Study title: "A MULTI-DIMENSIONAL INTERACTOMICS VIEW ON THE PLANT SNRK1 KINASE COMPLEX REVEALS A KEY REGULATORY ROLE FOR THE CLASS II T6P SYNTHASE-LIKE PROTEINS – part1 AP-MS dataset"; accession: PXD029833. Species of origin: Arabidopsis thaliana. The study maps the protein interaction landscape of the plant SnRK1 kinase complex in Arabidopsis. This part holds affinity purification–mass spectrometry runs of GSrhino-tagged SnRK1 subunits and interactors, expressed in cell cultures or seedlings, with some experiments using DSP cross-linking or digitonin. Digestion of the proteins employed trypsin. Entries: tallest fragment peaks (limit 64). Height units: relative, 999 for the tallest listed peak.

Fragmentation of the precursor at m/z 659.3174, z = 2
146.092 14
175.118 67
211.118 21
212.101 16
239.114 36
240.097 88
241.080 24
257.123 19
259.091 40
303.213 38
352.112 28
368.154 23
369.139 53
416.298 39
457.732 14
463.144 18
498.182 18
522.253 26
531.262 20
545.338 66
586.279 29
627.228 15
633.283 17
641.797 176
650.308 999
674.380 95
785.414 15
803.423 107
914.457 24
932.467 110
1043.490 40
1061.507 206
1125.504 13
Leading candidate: QQEEEEELKR
Reliability: very high
PTMs: none
Elemental formula: C53H88N16O23
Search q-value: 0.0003
Measured neutral mass: 1316.620 Da
Ion assignments: 175.118 (y1); 239.114 (b2-18); 240.097 (b2-17); 241.080 (internal-EE-18); 257.123 (b2); 259.091 (internal-EE); 303.213 (y2); 368.154 (b3-18); 369.139 (b3-17); 416.298 (y3); 457.732 (y7-18^2); 498.182 (b4-17); 522.253 (y8-18^2); 531.262 (y8^2); 545.338 (y4); 586.279 (y9-18^2); 627.228 (b5-17); 650.308 (precursor-18^2); 674.380 (y5); 785.414 (y6-18); 803.423 (y6); 914.457 (y7-18); 932.467 (y7); 1043.490 (y8-18); 1061.507 (y8); 1125.504 (b9-18)